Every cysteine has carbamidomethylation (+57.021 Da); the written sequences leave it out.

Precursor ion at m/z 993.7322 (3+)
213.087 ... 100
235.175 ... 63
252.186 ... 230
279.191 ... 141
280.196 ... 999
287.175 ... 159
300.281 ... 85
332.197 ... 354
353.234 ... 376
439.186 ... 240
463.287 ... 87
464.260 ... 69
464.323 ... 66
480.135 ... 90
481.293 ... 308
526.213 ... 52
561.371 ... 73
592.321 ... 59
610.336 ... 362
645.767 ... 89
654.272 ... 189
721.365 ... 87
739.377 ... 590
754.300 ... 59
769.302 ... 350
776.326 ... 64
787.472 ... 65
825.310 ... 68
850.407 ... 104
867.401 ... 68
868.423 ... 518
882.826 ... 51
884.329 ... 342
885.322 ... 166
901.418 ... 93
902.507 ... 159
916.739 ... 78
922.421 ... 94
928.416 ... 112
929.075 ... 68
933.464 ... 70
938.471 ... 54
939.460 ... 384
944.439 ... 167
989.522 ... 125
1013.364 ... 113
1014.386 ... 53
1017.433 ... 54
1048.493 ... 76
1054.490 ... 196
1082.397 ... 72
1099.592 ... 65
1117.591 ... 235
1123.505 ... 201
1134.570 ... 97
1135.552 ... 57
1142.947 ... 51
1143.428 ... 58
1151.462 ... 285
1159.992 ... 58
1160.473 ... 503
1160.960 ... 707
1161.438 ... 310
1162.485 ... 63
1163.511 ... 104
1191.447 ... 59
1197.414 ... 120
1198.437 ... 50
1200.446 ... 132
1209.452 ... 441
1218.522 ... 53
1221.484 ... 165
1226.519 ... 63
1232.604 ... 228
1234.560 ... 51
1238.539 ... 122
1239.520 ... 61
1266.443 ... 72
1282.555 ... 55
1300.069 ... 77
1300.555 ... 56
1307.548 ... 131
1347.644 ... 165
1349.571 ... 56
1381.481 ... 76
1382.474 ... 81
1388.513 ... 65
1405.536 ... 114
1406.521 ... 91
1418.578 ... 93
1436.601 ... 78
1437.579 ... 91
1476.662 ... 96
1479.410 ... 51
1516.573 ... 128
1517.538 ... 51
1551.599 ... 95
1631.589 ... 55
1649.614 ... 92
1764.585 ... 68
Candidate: ALFK[+4.0251]PPEDSQDDES[+79.9663]DS[+79.9663]DAEEEQTTK[+4.0251] (very high, 99%)
Modifications: a SILAC label on K4, phosphorylation on S14, phosphorylation on S16 and a SILAC label on K25; Chemical formula: C115H169[2H]8N29O59P2; Monoisotopic mass: 2978.1719 Da; Backbone bonds with an ion: 19 of 24; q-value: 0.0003
Fragment annotation:
252.186,y2
280.196,int(FK[+4.0251])
332.197,b3
353.234,y3
439.186,int(PPED)
463.287,y4-H2O
464.260,y4-NH3
464.323,b4
481.293,y4
526.213,int(PPEDS)
561.371,b5
592.321,y5-H2O
610.336,y5
654.272,int(PPEDSQ)
721.365,y6-H2O
739.377,y6
787.472,b7
825.310,y14-H3PO4 2+
850.407,y7-H2O
868.423,y7
882.826,y15-H3PO4 2+
902.507,b8
922.421,y8-NH3
939.460,y8
989.522,b9
1054.490,y9
1117.591,b10
1123.505,y10-H3PO4
1209.452,y21-H3PO4 2+
1221.484,y10
1232.604,b11
1238.539,y11-H3PO4
1347.644,b12
1405.536,y12-H3PO4
1406.521,b24-NH3 2+
1476.662,b13
1649.614,y14-H3PO4

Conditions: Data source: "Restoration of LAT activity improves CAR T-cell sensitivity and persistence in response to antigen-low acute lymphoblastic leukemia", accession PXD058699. The sample is from Homo sapiens. Experimental condition: strain: Jurkat (CD22BBz CAR clone) co-incubated with NALM6; material: cells; time: 15 min co-incubation; extract: phosphopeptides (TiO2 and Fe-NTA enrichment); fraction: high pH fraction 5. Proteolytic enzyme: trypsin. The instrument was Q Exactive HF-X, and the fragmentation method was HCD.